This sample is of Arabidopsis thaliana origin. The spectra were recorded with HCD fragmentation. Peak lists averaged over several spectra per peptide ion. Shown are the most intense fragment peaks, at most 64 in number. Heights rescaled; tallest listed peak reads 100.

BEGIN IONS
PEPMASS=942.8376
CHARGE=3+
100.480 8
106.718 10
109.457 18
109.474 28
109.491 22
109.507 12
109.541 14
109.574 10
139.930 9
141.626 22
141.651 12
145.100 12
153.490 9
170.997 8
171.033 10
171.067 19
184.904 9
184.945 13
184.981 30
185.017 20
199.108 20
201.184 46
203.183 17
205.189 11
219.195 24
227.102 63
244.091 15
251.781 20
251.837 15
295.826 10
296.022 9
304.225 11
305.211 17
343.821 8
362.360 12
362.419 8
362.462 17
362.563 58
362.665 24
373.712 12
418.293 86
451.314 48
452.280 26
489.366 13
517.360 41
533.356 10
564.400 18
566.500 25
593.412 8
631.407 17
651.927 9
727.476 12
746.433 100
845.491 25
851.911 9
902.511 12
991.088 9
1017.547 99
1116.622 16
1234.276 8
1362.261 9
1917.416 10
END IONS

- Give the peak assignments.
  451.314: y(1); 564.400: y(2); 727.476: y(3); 418.293: b(1); 517.360: b(2); 631.407: b(3); 746.433: b(4); 845.491: b(5); 902.511: b(6); 1017.547: b(7); 1116.622: b(8); 489.366: a(2); 305.211: tag ion

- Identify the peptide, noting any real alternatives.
  (itraq8)-LVNDVGDVVNSDPEVNEYLK(itraq8)
Chance of being right: 99%